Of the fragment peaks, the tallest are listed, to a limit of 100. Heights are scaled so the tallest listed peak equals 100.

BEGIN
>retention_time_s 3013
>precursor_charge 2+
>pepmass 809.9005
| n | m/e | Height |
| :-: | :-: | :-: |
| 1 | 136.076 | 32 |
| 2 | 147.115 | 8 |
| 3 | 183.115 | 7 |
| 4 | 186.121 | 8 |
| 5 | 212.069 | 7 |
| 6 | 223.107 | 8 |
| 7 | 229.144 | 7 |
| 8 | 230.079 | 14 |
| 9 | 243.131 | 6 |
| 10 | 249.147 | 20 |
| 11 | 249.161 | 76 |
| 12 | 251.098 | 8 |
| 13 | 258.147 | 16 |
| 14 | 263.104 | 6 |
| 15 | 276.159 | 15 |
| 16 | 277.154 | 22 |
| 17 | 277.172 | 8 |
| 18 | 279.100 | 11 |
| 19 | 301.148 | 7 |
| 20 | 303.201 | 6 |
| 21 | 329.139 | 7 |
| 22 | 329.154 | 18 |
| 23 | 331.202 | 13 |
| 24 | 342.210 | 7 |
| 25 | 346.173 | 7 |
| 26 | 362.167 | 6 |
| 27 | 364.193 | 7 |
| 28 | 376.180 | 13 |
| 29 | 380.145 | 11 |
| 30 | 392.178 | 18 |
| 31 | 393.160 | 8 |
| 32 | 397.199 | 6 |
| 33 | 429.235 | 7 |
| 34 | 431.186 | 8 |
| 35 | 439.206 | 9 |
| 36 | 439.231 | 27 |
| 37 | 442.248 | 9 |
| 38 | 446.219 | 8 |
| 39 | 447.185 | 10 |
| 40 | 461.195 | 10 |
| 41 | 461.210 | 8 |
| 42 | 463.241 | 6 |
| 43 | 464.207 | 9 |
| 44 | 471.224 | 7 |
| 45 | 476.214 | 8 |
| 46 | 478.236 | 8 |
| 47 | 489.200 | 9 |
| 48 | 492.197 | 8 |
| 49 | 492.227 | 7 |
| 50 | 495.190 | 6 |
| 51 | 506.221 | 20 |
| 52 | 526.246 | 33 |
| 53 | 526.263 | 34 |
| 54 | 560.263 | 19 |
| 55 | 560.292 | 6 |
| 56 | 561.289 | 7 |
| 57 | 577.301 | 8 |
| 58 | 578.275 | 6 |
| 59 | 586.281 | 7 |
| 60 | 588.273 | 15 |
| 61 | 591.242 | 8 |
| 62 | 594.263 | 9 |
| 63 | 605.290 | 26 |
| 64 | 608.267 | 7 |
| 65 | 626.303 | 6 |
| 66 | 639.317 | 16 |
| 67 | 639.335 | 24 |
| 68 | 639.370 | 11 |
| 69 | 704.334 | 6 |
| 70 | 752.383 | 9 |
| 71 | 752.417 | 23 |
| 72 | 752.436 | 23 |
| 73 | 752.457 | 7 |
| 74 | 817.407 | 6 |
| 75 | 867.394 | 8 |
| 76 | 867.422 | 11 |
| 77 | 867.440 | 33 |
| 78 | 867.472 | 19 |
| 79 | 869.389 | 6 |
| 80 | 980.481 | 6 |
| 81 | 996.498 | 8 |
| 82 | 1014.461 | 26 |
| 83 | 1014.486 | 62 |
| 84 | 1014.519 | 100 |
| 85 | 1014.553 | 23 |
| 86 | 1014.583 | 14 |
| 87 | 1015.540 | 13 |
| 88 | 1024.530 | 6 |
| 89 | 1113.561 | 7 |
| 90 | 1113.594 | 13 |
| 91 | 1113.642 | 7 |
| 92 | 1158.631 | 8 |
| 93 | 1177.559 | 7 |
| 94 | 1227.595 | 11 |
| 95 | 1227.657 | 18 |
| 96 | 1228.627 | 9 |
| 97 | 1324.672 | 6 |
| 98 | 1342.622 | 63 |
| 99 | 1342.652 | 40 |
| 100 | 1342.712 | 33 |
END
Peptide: LYDNVFDLLSYEK
Match confidence: 0.99
Chemical formula: C76H111N15O24
Mass error: -3.8 ppm
Explained intensity: 40%
Cleavages seen: 10 of 12
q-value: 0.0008
What each peak is: 136.076 is imm. Y; 147.115 is y1; 249.161 is a2; 258.147 is y2-H2O; 276.159 is y2; 277.154 is b2; 364.193 is a3; 380.145 is internal SYE; 392.178 is b3; 429.235 is internal DLLS; 476.214 is internal DNVF; 489.200 is b4-NH3; 506.221 is b4; 526.246 is y4; 577.301 is a5; 588.273 is b5-NH3; 605.290 is b5; 639.335 is y5; 752.417 is y6; 867.394 is b7; 867.440 is y7; 980.481 is b8; 996.498 is y8-H2O; 1014.519 is y8; 1113.594 is y9; 1342.652 is y11

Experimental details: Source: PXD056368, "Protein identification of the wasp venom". Cleavage enzyme: trypsin. The spectra were recorded on TripleTOF 5600+.